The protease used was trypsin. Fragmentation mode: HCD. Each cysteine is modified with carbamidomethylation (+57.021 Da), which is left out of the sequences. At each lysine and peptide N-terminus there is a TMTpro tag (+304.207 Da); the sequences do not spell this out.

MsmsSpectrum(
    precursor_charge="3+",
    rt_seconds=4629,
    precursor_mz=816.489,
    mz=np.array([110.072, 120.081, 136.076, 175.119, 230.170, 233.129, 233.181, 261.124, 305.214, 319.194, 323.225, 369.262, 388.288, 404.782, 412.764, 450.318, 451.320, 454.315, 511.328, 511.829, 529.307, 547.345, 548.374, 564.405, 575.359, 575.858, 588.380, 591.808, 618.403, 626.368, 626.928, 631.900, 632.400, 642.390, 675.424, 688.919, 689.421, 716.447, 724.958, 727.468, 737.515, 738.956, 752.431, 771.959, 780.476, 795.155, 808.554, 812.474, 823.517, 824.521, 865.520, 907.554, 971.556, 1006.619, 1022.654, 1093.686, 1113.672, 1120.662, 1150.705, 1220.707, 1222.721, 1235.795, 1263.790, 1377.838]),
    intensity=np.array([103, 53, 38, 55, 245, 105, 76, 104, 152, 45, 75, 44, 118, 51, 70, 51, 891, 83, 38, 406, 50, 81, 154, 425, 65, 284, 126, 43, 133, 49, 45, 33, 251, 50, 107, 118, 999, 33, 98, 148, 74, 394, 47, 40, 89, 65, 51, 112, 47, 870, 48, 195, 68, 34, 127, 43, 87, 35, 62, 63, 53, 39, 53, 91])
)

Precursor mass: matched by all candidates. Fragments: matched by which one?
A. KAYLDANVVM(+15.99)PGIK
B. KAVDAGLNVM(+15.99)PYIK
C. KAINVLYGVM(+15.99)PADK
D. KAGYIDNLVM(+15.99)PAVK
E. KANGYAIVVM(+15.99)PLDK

Candidate B: KAVDAGLNVM(+15.99)PYIK. b and y ions matched in the spectrum: 7 for A, 23 for B, 6 for C, 6 for D and 5 for E.

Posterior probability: 0.99
Interpreted peaks: 689.421 b8 2+ | 451.320 y1 | 824.521 y4 | 564.405 y2 | 511.829 b4 2+ | 738.956 b9 2+ | 575.858 b6 2+ | 632.400 b7 2+ | 907.554 y5-CH4SO | 305.214 intact tag | 727.468 y3 | 1022.654 b4 | 812.474 b10 2+ | 233.129 int PY-CO | 261.124 int PY | 1377.838 b8 | 454.315 b3 2+ | 547.345 b5 2+ | 737.515 b1 | 412.764 y4 2+ | 971.556 y5 | 795.155 p-CH4SO 3+ | 1150.705 b6 | 1263.790 b7 | 808.554 b2 | 404.782 b2 2+ | 369.262 b1 2+ | 1093.686 b5 | 1235.795 a7 | 136.076 Y immonium | 1120.662 y7-CH4SO